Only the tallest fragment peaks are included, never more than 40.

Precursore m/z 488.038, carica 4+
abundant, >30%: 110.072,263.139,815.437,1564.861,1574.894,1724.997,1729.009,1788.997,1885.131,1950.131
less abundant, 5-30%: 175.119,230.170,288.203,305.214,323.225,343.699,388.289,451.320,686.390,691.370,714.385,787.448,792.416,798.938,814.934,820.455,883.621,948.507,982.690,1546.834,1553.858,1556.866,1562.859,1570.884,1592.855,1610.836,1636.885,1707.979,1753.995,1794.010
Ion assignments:
451.32 → y1 +K(+304.21)
883.62 → y2 +K(+304.21)
982.69 → y3 +V
691.37 → b3 +(+304.21)-DRD
305.21 → cleaved tag
First choice: (+304.21)-DRDEM(+15.99)VK(+304.21)K(+304.21)
P(correct): 90%
Molecular formula: C65[13C]21H148N16[15N]6O25S
Theoretical neutral mass: 1948.1233 Da
Bond coverage: 4 of 7
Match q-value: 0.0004
Measured neutral mass: 1948.123 Da

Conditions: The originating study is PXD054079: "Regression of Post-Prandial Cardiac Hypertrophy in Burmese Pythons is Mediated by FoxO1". Sample source (organism): Python bivittatus. Recorded for this sample: material: heart ventricle tissue; mixed: pooled feeding timepoints (TMT multiplex). Cleaved with trypsin. The data come from Q Exactive HF-X. Fragments with a clear isotope pattern were recalculated as singly charged ions.